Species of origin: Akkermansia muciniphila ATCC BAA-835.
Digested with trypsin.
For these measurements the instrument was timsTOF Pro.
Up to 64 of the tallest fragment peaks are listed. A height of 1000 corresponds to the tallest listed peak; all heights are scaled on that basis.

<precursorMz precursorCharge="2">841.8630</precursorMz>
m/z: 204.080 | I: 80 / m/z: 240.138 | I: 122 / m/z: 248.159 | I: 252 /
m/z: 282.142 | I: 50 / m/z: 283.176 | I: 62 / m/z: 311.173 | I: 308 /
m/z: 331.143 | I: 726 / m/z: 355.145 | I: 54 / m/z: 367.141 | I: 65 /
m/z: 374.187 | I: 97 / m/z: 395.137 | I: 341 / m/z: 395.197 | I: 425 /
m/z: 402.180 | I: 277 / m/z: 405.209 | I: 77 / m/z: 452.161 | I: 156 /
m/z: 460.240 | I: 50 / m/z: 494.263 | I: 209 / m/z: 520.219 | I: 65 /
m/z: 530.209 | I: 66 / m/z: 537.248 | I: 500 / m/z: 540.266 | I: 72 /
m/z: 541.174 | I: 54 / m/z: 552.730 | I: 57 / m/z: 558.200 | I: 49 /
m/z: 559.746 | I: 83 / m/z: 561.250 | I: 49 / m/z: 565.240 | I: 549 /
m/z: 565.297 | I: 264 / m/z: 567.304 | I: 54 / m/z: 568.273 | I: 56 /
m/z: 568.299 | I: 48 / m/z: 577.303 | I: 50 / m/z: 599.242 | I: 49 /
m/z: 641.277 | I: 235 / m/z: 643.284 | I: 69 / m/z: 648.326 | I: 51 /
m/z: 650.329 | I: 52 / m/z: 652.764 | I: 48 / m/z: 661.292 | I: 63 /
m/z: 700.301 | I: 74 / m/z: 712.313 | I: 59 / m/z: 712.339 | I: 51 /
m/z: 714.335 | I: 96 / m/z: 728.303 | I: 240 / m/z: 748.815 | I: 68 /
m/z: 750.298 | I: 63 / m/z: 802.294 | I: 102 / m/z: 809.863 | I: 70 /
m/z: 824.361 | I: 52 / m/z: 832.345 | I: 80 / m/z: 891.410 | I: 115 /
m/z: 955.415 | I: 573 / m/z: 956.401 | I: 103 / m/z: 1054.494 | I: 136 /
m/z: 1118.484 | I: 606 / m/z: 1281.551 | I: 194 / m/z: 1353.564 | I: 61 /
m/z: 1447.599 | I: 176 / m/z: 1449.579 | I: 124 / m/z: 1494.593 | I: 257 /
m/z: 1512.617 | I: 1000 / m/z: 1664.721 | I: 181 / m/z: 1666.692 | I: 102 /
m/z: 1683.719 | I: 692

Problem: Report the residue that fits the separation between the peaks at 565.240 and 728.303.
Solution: Delta = 163.063; match: tyrosine (Y) (residue mass 163.063).

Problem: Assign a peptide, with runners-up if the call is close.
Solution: GIC[+57.0215]AYYDQM[+15.9949]AVM[+15.9949]TK [0.99]

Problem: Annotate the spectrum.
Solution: y12 = 1512.617, b3 = 331.143, y9 = 1118.484, y8 = 955.415, b5 = 565.240, a5 = 537.248, y3 = 395.197, int. C[+57.0215]AY = 395.137, b4 = 402.180, y5 = 565.297, y12-H2O = 1494.593, y2 = 248.159, b6 = 728.303, y10^2 = 641.277, y4 = 494.263, y10 = 1281.551, a4 = 374.187, y9^2 = 559.746, precursor-CH4SO^2 = 809.863, y6 = 712.339, int. C[+57.0215]AYY = 558.200

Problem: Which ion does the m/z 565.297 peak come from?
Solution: m/z 565.297: y5, the last 5 residues (AVMTK), charge 1+.